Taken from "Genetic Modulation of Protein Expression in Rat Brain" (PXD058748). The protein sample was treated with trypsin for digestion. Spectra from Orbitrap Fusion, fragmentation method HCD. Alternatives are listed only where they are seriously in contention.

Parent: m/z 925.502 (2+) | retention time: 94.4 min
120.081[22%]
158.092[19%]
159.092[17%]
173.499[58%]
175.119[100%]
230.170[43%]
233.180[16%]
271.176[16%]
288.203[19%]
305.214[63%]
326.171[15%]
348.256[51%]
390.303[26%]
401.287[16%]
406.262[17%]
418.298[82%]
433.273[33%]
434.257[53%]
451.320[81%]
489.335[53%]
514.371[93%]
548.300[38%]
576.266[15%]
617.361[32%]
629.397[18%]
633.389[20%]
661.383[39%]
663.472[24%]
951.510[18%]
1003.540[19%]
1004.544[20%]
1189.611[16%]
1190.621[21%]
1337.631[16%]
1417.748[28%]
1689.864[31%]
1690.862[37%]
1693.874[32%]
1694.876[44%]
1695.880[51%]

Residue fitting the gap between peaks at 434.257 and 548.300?
Difference 114.043, in line with asparagine (N) (residue mass 114.043).

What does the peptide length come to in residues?
Residues: 13.

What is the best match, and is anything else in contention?
[TMTpro]-ENLWSASEDLLLR
Match confidence: almost certain, 99%

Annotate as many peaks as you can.
- 158.092: y1-NH3
- 159.092: W immonium
- 175.119: y1
- 271.176: y2-NH3
- 288.203: y2
- 305.214: whole tag
- 401.287: y3
- 406.262: a1
- 434.257: b1
- 514.371: y4
- 548.300: b2
- 629.397: y5
- 633.389: a3
- 661.383: b3
- 1003.540: y9
- 1004.544: y9 13C
- 1189.611: y10
- 1190.621: y10 13C

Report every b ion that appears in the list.
b1, b2 and b3.

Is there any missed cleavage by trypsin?
No site was missed.

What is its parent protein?
IQ motif containing GTPase activating protein 2 (Iqgap2, A0A8I6AM38), residues 654 to 666.

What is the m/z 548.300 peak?
It is b2 at m/z 548.300: the first 2 residues (EN), charge 1+.